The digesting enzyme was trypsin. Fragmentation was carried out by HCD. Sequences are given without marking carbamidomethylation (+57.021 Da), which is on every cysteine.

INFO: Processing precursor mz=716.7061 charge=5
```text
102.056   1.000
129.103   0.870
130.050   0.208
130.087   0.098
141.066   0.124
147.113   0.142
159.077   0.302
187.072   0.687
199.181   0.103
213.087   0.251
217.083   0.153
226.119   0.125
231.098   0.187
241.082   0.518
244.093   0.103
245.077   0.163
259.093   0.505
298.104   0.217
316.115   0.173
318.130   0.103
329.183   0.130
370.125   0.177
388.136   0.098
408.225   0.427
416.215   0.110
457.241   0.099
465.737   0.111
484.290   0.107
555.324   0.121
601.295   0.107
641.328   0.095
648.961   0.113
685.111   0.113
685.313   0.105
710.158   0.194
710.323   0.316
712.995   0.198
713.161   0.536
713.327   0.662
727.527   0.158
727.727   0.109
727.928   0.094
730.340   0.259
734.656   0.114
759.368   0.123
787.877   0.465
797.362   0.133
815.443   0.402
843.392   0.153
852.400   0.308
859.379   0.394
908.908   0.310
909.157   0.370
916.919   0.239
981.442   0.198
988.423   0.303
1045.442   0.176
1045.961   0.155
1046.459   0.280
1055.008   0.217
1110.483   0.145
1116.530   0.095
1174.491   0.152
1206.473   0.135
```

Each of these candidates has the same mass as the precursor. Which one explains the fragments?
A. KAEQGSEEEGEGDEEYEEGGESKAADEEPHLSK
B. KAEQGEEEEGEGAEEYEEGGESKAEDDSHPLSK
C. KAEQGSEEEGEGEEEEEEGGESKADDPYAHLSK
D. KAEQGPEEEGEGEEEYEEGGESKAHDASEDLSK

C
Count of matched b and y ions: 10 for A, 4 for B, 22 for C and 3 for D.

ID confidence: almost certain
What each peak is: 147.113 [y1 +K], 484.290 [y4 +HLS], 555.324 [y5 +A], 815.443 [y7 +PY], 408.225 [y7++], 465.737 [y8++ +D], 1116.530 [y10 +AD], 759.368 [y14++], 787.877 [y15++ +G], 852.400 [y16++ +E], 916.919 [y17++ +E], 981.442 [y18++ +E], 1045.961 [y19++ +E], 1110.483 [y20++ +E], 329.183 [b3 +KAE], 457.241 [b4 +Q], 601.295 [b6 +GS], 730.340 [b7 +E], 859.379 [b8 +E], 988.423 [b9 +E], 1045.442 [b10 +G], 1174.491 [b11 +E], 129.103 [y1-H2O], 130.087 [y1-NH3], 843.392 [y16-H2O++], 244.093 [int GEG], 298.104 [int EEG-H2O], 316.115 [int EEG], 370.125 [int EEE-H2O], 388.136 [int EEE], 416.215 [int ESKA], 102.056 [imm. E], 1046.459 [y19++ isotope]